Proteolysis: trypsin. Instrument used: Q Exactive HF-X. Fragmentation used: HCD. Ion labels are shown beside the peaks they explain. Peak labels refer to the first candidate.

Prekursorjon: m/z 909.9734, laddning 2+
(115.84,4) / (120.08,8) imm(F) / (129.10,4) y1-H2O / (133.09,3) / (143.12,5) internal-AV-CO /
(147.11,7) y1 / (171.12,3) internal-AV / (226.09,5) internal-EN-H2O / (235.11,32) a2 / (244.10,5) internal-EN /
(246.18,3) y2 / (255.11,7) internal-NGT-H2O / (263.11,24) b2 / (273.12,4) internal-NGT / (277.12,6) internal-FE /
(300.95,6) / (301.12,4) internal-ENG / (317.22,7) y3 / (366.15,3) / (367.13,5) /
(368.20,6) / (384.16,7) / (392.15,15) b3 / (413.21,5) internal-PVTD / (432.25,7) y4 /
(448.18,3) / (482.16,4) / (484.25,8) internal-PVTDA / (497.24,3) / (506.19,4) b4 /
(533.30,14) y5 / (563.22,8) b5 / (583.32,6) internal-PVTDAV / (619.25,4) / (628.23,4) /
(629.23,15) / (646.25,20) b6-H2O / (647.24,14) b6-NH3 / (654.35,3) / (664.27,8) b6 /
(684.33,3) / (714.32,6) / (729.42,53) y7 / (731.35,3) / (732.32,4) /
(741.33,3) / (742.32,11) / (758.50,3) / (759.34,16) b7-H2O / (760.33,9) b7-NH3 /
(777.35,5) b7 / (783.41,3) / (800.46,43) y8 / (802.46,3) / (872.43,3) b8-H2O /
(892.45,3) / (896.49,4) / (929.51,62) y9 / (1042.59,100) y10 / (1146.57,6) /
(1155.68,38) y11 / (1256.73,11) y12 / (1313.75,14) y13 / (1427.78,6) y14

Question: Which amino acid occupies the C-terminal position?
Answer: Lysine (K)

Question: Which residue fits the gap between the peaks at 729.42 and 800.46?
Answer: Measured gap 71.04 versus residue mass 71.04: a match to alanine (A).

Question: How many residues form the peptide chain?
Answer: The peptide has 17 residues.

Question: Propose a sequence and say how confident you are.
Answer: DFENGTIIEAPVTDAVK
Confidence: very high, 99%
Not ruled out: n/a

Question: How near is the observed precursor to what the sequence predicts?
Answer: Using the theoretical m/z of 909.9596, one obtains an error of +15.1 ppm.